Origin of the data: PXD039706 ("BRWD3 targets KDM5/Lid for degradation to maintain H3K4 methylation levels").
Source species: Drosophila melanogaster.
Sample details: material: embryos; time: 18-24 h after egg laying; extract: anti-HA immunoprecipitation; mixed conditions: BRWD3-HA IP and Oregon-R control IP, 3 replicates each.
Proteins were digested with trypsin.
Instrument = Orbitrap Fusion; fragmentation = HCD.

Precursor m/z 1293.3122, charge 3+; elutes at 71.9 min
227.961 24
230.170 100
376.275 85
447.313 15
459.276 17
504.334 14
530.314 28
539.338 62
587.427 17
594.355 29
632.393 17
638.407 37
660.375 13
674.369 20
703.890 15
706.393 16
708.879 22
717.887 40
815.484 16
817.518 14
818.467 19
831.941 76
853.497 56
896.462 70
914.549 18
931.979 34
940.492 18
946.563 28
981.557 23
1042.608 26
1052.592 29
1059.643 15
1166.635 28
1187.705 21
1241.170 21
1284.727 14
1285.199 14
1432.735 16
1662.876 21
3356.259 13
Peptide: (tmt)-K(tmt)TEELQC(cam)SIDEAQFC(cam)GDELNAQSQVYK(tmt) (99%)
Modified residues: a TMT 6/10/11-plex tag on the N-terminus, a TMT 6/10/11-plex tag on K1, carbamidomethylation on C7, carbamidomethylation on C15 and a TMT 6/10/11-plex tag on K27 | Chemical formula: C157[13C]12H268N39[15N]3O57S2 | Calculated monoisotopic mass: 3876.9119 Da | Precursor error: +0.8 ppm | Share of listed intensity explained: 73% | Cleavages seen: 17 of 26 | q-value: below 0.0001 | Source protein: Restin homolog (CLIP-190, Q9VJE5) | Position in protein: 425-451 | Species: Drosophila melanogaster | Precursor neutral mass: 3876.915 Da
Fragment assignments: y1 at 376.275, y2 at 539.338, y3 at 638.407, y5 at 853.497, y6 at 981.557, y7 at 1052.592, y8 at 1166.635, b1 at 587.427, b3 at 817.518, b4 at 946.563, b5 at 1059.643, b6 at 1187.705, b6++ at 594.355, b7++ at 674.369, b8++ at 717.887, b10 at 1662.876, b10++ at 831.941, b11++ at 896.462, b12++ at 931.979, b5-NH3 at 1042.608, b8-H2O++ at 708.879, cleaved tag at 230.170